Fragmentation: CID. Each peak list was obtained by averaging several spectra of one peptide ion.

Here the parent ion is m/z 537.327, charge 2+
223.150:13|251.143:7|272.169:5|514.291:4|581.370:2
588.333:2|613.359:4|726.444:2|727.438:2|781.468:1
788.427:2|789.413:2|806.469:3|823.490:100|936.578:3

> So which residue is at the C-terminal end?
Arginine, symbol R.

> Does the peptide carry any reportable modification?
No, nothing to report.

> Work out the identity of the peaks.
y2 +PR	272.17
y4 +LE	514.29
y5 +V	613.36
y6 +L	726.44
y7 +P	823.49
y8 +I	936.58
b2 +HI	251.14
y7-NH3	806.47
a2	223.15
y6 13C	727.44

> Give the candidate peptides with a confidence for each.
HIPLVLEPR [almost certain]

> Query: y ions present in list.
y2, y4, y5, y6, y7 and y8.

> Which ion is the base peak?
The m/z 823.490 peak is y7, meaning the last 7 residues (PLVLEPR), charge 1+.

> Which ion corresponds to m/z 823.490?
The peak at m/z 823.490 belongs to y7, i.e. the last 7 residues (PLVLEPR), charge 1+.